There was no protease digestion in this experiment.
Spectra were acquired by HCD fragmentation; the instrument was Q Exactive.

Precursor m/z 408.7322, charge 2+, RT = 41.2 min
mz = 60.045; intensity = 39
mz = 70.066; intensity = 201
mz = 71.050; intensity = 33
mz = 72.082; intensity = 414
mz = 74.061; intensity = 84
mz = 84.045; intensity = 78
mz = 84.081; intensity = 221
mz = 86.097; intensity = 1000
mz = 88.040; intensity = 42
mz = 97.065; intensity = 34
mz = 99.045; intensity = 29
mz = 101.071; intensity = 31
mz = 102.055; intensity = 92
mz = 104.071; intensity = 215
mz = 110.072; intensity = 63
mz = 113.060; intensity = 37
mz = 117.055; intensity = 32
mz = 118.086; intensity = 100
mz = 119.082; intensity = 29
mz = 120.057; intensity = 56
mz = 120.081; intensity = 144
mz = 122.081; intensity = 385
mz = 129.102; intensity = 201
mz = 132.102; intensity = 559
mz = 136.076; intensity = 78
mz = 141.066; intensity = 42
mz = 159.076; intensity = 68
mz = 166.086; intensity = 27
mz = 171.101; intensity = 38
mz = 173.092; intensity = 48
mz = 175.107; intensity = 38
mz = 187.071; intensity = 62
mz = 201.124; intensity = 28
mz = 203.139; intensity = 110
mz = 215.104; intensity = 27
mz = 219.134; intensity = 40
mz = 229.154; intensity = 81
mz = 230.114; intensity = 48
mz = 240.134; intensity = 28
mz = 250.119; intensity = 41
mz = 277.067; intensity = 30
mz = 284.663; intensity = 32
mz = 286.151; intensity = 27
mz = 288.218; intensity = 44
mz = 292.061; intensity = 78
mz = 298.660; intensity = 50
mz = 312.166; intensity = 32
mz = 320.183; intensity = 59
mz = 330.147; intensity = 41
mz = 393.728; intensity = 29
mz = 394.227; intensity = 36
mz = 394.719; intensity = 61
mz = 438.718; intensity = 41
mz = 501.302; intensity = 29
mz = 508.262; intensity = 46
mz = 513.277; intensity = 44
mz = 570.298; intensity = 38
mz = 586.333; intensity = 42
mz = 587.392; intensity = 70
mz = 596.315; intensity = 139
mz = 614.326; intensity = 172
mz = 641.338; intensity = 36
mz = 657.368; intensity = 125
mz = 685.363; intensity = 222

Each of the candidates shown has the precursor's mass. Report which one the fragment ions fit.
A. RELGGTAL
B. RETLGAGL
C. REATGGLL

The answer is A, RELGGTAL. Matched b and y ions per candidate: 6 for A, 3 for B and 3 for C.

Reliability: good
Fragment matches:
74.061	imm(T)
84.045	imm(E-H2O)
86.097	imm(L/I)
102.055	imm(E)
132.102	y1
203.139	y2
230.114	internal GTA
286.151	b2
298.660	b6-H2O++
513.277	b5
586.333	a6
596.315	b6-H2O
614.326	b6
657.368	a7
685.363	b7